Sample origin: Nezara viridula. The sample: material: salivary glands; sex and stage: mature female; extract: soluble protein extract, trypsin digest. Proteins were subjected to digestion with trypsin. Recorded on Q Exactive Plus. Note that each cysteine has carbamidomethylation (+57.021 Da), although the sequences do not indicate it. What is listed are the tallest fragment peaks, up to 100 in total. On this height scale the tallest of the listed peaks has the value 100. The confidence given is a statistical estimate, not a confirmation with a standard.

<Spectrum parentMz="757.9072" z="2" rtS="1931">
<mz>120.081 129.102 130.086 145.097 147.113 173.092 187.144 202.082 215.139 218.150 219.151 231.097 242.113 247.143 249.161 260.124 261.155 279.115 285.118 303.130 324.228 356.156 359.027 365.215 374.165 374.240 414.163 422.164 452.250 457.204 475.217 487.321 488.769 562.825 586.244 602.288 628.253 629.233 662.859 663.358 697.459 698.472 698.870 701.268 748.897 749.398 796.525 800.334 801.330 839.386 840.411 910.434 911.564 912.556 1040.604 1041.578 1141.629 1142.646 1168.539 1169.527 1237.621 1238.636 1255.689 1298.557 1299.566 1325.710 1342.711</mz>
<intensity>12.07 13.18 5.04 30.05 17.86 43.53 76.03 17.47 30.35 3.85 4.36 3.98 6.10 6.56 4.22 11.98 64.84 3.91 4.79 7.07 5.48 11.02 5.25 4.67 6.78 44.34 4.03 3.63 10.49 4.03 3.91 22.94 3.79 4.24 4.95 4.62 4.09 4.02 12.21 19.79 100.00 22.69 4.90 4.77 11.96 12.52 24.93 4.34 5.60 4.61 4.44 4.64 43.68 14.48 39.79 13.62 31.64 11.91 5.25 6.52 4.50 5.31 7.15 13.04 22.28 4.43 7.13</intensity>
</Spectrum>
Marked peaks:
y1-H2O: 129.102
y1-NH3: 130.086
a2: 145.097
y1: 147.113
b2: 173.092
int. SN: 202.082
int. TE: 231.097
b3-H2O: 242.113
b3: 260.124
y3: 261.155
int. SNT-H2O: 285.118
int. SNT: 303.130
int. PII: 324.228
b4-H2O: 356.156
b4: 374.165
y4: 374.240
b5-H2O: 457.204
b5: 475.217
y5: 487.321
b6-H2O: 586.244
y13-H2O^2: 662.859
y13-NH3^2: 663.358
y7: 697.459
y14-NH3^2: 698.870
b7-H2O: 701.268
precursor-H2O^2: 748.897
precursor-NH3^2: 749.398
y8: 796.525
b8-H2O: 800.334
b8-NH3: 801.330
y9: 911.564
y10: 1040.604
y11: 1141.629
b12-NH3: 1237.621
y12: 1255.689
y13-NH3: 1325.710
y13: 1342.711
Leading candidate: TASNTEDVPIIIGGK (99%)
PTMs: none
Theoretical neutral mass: 1513.7988 Da
Matched intensity: 68%
Cleavages seen: 11 of 14
Source protein: Multifunctional fusion protein (NEZAVI_LOCUS13741, A0A9P0HP40)
Stretches of unproven order: T1-A2, P9-I10